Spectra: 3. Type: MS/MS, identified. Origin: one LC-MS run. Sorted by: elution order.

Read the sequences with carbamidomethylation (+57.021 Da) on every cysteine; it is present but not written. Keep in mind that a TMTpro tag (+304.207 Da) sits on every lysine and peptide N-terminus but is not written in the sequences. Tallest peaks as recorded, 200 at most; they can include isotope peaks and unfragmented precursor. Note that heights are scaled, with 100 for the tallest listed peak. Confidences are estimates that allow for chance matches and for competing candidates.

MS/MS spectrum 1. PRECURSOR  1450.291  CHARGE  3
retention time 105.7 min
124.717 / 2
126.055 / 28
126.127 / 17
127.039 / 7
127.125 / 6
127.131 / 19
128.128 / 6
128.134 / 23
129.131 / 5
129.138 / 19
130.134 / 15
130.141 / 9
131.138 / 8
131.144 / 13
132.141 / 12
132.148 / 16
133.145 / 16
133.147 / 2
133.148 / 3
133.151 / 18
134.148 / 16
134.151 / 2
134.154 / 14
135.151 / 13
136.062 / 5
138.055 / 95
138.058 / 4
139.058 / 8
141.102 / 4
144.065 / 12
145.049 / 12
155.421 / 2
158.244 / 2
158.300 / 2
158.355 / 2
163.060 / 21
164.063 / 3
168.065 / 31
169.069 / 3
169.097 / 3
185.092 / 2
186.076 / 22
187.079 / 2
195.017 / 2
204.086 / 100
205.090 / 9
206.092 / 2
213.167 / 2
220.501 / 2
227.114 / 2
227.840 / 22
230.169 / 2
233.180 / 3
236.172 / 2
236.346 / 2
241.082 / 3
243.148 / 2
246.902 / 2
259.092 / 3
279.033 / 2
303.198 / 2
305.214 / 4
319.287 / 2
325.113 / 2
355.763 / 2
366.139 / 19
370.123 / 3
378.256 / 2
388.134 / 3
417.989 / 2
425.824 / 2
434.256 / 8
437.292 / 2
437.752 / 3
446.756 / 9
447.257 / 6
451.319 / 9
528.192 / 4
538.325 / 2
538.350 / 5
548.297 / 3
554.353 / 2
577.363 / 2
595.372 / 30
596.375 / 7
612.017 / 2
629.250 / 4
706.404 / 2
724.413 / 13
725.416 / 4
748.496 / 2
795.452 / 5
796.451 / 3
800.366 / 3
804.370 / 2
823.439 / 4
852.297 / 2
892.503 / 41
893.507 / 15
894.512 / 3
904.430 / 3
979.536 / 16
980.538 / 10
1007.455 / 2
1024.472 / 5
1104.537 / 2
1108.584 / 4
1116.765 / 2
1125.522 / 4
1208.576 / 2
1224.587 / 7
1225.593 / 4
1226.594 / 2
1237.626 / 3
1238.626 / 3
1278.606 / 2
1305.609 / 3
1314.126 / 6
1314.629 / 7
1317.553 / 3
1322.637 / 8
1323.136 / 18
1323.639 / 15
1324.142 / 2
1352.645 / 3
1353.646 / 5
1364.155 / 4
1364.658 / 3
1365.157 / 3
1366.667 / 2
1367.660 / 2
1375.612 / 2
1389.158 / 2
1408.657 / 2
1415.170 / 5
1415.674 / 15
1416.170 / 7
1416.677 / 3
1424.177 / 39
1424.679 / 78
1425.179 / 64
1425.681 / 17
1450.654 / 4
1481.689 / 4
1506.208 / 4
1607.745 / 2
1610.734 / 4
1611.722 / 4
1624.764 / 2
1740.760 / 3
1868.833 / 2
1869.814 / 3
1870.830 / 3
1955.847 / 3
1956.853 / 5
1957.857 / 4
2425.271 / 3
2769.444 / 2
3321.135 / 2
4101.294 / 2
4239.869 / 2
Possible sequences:
1) EN[+1702.5813]GTDTVQEEEESPAEGSK picked at isotope +2 (0.90)
Peaks accounted for:
451.319: y1 +K
538.350: y2 +S
595.372: y3 +G
724.413: y4 +E
795.452: y5 +A
892.503: y6 +P
446.756: y6++
979.536: y7 +S
1108.584: y8 +E
1237.626: y9 +E
1366.667: y10 +E
434.256: b1 +E
548.297: b2 +N
1278.606: b9
577.363: y3-H2O
706.404: y4-H2O
437.752: y6-H2O++
804.370: b5-NH3
904.430: b6-H2O
138.055: HexNAc fragment
144.065: HexNAc fragment
168.065: HexNAc-2H2O
186.076: HexNAc-H2O
204.086: HexNAc
366.139: HexHexNAc
528.192: Hex2HexNAc
1125.522: Y4+++
1322.637: Y0++
1424.177: Y1++
141.102: internal PA-CO
169.097: internal PA
185.092: internal SP
241.082: internal EE-H2O
259.092: internal EE
370.123: internal EEE-H2O
388.134: internal EEE
305.214: tag ion
126.127: reporter ion
127.125: reporter ion
127.131: reporter ion
128.128: reporter ion
128.134: reporter ion
129.131: reporter ion
129.138: reporter ion
130.134: reporter ion
130.141: reporter ion
131.138: reporter ion
131.144: reporter ion
132.141: reporter ion
132.148: reporter ion
133.145: reporter ion
133.147: reporter ion
133.148: reporter ion
133.151: reporter ion
134.148: reporter ion
134.151: reporter ion
134.154: reporter ion
135.151: reporter ion
139.058: HexNAc fragment isotope
169.069: HexNAc-2H2O isotope
187.079: HexNAc-H2O isotope
205.090: HexNAc isotope
206.092: HexNAc 2nd isotope
447.257: y6++ isotope
596.375: y3 isotope
725.416: y4 isotope
796.451: y5 isotope
893.507: y6 isotope
894.512: y6 2nd isotope
980.538: y7 isotope
1238.626: y9 isotope
1323.136: Y0++ isotope
1323.639: Y0++ 2nd isotope
1324.142: Y0++ 3rd isotope
1367.660: y10 isotope
1424.679: Y1++ isotope
1425.179: Y1++ 2nd isotope
1425.681: Y1++ 3rd isotope

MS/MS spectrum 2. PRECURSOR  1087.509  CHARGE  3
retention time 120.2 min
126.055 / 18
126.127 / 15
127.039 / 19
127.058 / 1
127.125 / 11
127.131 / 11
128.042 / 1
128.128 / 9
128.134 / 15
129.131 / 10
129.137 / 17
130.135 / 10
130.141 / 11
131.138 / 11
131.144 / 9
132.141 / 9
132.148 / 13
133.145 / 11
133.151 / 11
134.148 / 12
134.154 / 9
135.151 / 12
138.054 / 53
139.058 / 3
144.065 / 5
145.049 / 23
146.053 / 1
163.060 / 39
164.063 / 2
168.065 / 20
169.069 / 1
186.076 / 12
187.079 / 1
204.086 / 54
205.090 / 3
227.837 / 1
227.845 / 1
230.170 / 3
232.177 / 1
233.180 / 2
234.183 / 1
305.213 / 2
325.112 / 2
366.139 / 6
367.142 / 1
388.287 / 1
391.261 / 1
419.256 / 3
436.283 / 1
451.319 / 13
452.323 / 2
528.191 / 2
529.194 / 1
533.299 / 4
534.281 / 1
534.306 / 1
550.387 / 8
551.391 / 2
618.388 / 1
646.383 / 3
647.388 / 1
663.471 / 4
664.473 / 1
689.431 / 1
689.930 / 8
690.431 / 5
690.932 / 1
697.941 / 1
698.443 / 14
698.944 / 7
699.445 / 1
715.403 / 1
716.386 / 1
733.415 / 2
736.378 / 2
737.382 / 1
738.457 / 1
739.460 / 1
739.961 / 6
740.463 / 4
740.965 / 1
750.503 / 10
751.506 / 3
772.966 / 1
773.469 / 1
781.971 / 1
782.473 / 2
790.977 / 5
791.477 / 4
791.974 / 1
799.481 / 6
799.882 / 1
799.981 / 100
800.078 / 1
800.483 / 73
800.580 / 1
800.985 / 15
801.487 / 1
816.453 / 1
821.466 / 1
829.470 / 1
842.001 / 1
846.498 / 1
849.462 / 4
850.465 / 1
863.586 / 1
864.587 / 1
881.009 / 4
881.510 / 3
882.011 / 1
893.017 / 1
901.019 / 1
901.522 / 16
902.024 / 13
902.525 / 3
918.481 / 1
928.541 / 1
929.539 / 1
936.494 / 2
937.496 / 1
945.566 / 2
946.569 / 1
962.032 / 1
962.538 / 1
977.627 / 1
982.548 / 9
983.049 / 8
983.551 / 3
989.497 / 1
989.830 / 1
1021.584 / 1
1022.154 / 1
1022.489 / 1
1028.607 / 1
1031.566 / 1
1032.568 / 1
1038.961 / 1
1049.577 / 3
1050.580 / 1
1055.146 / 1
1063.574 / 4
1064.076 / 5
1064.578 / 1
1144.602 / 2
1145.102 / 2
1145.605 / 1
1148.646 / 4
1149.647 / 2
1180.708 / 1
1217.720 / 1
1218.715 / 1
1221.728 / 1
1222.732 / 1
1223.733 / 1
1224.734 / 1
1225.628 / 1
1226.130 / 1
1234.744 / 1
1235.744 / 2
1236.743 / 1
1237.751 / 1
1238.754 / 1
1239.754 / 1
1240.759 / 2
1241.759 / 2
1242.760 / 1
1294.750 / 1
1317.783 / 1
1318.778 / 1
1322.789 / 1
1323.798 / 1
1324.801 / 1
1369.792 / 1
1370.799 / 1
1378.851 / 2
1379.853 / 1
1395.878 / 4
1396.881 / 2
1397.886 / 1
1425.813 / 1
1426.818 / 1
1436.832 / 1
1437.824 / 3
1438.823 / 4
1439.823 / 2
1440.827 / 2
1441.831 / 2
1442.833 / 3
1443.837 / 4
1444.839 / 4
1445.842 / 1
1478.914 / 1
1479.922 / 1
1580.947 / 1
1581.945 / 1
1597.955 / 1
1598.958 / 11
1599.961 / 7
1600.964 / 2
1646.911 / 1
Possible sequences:
1) NN[+1864.6342]ISLVK (0.90)
Peaks accounted for:
451.319: y1 +K
550.387: y2 +V
663.471: y3 +L
750.503: y4 +S
863.586: y5 +I
419.256: b1 +N
533.299: b2 +N
646.383: b3 +I
733.415: b4 +S
846.498: b5 +L
945.566: b6 +V
138.054: HexNAc fragment
144.065: HexNAc fragment
168.065: HexNAc-2H2O
186.076: HexNAc-H2O
204.086: HexNAc
366.139: HexHexNAc
528.191: Hex2HexNAc
698.443: Y0++
799.981: Y1++
901.522: Y2++
982.548: Y3++
1063.574: Y4++
1144.602: Y5++
1395.878: Y0
1598.958: Y1
305.213: tag ion
126.127: reporter ion
127.125: reporter ion
127.131: reporter ion
128.128: reporter ion
128.134: reporter ion
129.131: reporter ion
129.137: reporter ion
130.135: reporter ion
130.141: reporter ion
131.138: reporter ion
131.144: reporter ion
132.141: reporter ion
132.148: reporter ion
133.145: reporter ion
133.151: reporter ion
134.148: reporter ion
134.154: reporter ion
135.151: reporter ion
139.058: HexNAc fragment isotope
169.069: HexNAc-2H2O isotope
187.079: HexNAc-H2O isotope
205.090: HexNAc isotope
367.142: HexHexNAc isotope
452.323: y1 isotope
529.194: Hex2HexNAc isotope
534.306: b2 isotope
551.391: y2 isotope
647.388: b3 isotope
664.473: y3 isotope
698.944: Y0++ isotope
699.445: Y0++ 2nd isotope
751.506: y4 isotope
800.483: Y1++ isotope
800.985: Y1++ 2nd isotope
801.487: Y1++ 3rd isotope
864.587: y5 isotope
902.024: Y2++ isotope
902.525: Y2++ 2nd isotope
946.569: b6 isotope
983.049: Y3++ isotope
983.551: Y3++ 2nd isotope
1064.076: Y4++ isotope
1064.578: Y4++ 2nd isotope
1145.102: Y5++ isotope
1145.605: Y5++ 2nd isotope
1396.881: Y0 isotope
1397.886: Y0 2nd isotope
1599.961: Y1 isotope
1600.964: Y1 2nd isotope

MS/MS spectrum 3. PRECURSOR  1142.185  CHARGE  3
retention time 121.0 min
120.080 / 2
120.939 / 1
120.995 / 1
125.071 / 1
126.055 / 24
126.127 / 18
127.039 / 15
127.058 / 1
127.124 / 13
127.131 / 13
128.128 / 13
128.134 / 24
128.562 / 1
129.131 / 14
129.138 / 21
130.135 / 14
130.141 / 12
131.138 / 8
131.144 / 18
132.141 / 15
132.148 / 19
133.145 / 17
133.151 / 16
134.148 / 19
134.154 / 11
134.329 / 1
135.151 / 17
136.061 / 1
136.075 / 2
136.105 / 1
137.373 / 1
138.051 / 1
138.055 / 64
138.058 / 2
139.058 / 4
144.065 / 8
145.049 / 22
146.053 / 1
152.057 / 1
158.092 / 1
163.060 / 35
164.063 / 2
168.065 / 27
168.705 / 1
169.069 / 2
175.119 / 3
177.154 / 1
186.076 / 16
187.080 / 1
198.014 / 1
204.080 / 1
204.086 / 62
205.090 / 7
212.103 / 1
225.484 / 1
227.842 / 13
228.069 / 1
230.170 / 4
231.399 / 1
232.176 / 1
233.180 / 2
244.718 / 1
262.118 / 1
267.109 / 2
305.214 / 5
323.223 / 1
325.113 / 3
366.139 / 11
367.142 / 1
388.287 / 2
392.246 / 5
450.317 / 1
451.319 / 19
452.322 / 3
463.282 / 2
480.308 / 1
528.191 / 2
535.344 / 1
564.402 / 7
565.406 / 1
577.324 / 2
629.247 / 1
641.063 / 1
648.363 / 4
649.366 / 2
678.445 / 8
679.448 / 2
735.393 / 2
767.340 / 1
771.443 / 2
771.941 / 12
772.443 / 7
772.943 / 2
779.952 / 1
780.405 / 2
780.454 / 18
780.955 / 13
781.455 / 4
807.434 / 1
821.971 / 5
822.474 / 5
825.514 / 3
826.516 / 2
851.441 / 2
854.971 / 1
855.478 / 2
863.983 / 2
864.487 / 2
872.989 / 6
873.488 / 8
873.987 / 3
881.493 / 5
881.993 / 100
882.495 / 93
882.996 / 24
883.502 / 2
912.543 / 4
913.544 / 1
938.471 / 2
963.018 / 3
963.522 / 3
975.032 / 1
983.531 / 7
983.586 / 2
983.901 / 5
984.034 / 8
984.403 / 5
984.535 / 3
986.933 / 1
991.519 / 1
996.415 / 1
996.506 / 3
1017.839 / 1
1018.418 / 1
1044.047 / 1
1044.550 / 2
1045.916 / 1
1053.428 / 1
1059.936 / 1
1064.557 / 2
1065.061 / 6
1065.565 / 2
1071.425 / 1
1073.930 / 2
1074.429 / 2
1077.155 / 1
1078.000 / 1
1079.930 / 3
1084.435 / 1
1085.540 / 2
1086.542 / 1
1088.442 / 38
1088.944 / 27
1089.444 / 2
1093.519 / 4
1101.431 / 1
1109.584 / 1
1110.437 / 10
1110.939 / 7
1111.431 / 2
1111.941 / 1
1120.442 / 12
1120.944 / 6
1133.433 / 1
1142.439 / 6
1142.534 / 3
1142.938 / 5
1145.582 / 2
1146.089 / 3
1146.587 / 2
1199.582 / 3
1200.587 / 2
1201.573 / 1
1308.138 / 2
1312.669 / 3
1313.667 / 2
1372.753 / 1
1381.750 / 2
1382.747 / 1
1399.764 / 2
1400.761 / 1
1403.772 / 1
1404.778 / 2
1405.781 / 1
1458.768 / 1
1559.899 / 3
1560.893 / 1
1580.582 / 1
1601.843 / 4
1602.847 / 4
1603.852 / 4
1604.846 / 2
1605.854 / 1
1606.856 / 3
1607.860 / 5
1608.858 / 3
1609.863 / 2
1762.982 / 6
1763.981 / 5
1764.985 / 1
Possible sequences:
1) SAN[+1864.6342]ASFNIK (0.90)
Peaks accounted for:
451.319: y1 +K
564.402: y2 +I
678.445: y3 +N
825.514: y4 +F
912.543: y5 +S
983.586: y6 +A
392.246: b1 +S
463.282: b2 +A
577.324: b3 +N
648.363: b4 +A
735.393: b5 +S
996.506: b7 +FN
1109.584: b8 +I
138.055: HexNAc fragment
144.065: HexNAc fragment
168.065: HexNAc-2H2O
186.076: HexNAc-H2O
204.086: HexNAc
366.139: HexHexNAc
528.191: Hex2HexNAc
780.454: Y0++
881.993: Y1++
983.531: Y2++
1064.557: Y3++
1145.582: Y4++
1559.899: Y0
1762.982: Y1
262.118: internal FN
120.080: imm. F
305.214: tag ion
126.127: reporter ion
127.124: reporter ion
127.131: reporter ion
128.128: reporter ion
128.134: reporter ion
129.131: reporter ion
129.138: reporter ion
130.135: reporter ion
130.141: reporter ion
131.138: reporter ion
131.144: reporter ion
132.141: reporter ion
132.148: reporter ion
133.145: reporter ion
133.151: reporter ion
134.148: reporter ion
134.154: reporter ion
135.151: reporter ion
139.058: HexNAc fragment isotope
169.069: HexNAc-2H2O isotope
187.080: HexNAc-H2O isotope
205.090: HexNAc isotope
367.142: HexHexNAc isotope
452.322: y1 isotope
565.406: y2 isotope
649.366: b4 isotope
679.448: y3 isotope
780.955: Y0++ isotope
781.455: Y0++ 2nd isotope
826.516: y4 isotope
882.495: Y1++ isotope
882.996: Y1++ 2nd isotope
883.502: Y1++ 3rd isotope
913.544: y5 isotope
984.034: Y2++ isotope
984.535: Y2++ 2nd isotope
1146.089: Y4++ isotope
1146.587: Y4++ 2nd isotope
1560.893: Y0 isotope
1763.981: Y1 isotope
1764.985: Y1 2nd isotope

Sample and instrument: The sample was taken from Homo sapiens. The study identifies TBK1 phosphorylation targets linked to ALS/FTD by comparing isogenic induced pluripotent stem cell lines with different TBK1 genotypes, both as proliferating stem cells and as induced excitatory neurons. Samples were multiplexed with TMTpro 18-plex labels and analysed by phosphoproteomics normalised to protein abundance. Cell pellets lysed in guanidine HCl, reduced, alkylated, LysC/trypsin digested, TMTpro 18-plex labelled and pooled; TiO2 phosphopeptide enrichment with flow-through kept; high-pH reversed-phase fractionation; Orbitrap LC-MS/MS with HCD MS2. Sample conditions: method: TMTpro 18-plex, Orbitrap HCD MS2. The digesting enzyme was trypsin. Fragmented by HCD.